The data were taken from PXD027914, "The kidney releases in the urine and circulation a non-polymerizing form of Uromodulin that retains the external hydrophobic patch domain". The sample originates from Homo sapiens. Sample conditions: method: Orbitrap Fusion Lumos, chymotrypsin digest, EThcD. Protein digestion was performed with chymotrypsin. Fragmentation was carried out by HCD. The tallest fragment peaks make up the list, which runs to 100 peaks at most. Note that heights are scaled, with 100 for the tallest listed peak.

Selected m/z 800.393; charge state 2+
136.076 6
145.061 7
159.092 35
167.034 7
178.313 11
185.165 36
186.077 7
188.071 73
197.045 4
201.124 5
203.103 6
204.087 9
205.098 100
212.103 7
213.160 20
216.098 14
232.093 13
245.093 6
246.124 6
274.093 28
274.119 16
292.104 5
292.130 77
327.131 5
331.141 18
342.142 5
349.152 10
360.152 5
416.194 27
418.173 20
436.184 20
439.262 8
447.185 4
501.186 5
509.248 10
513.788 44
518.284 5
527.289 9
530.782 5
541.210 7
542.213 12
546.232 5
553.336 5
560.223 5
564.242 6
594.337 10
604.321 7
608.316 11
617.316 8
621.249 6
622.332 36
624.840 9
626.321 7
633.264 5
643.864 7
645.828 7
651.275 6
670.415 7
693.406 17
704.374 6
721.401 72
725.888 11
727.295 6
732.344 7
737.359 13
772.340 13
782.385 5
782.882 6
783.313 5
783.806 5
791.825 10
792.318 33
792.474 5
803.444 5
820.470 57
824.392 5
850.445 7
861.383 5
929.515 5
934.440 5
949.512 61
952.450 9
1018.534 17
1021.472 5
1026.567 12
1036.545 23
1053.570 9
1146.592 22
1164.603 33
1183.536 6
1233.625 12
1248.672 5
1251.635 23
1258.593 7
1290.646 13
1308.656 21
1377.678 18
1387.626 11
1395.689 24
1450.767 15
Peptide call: VLGNTHVVESQSGSW
Probability correct: 99%
Next best: none in contention
Modifications: none | Bond coverage: 10 of 14 | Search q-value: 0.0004 | Source protein: Vitelline membrane outer layer protein 1 homolog (VMO1, Q7Z5L0) | Protein positions: 91-105 | Observed mass: 1598.771 Da | Cleavage: one end was not made by the enzyme | Residues the ladder does not order: V1-L2, G3-H6
Matched peaks:
y1+: 205.098
y2+: 292.130
b7+: 721.401
b9+: 949.512
b8+: 820.470
b6+: 622.332
a2+: 185.165
imm W: 159.092
b11+: 1164.603
b14+: 1395.689
b10+: 1036.545
b12+: 1251.635
b11-H2O+: 1146.592
b13+: 1308.656
y4-H2O+: 418.173
b2+: 213.160
y4+: 436.184
b14-H2O+: 1377.678
y3-H2O+: 331.141
b10-H2O+: 1018.534
a7+: 693.406
y2-H2O+: 274.119
int NT: 216.098
b13-H2O+: 1290.646
int SGS: 232.093
b12-H2O+: 1233.625
y13+: 1387.626
y3+: 349.152
a6+: 594.337
b12-H2O++: 617.316
b13-H2O++: 645.828
b12++: 626.321
int SG: 145.061
b6-H2O+: 604.321
y6+: 651.275
y5+: 564.242
b7-NH3+: 704.374
b8-NH3+: 803.444
y8-H2O+: 861.383
y6-H2O+: 633.264
y5-H2O+: 546.232
int SQSG: 360.152
a8+: 792.474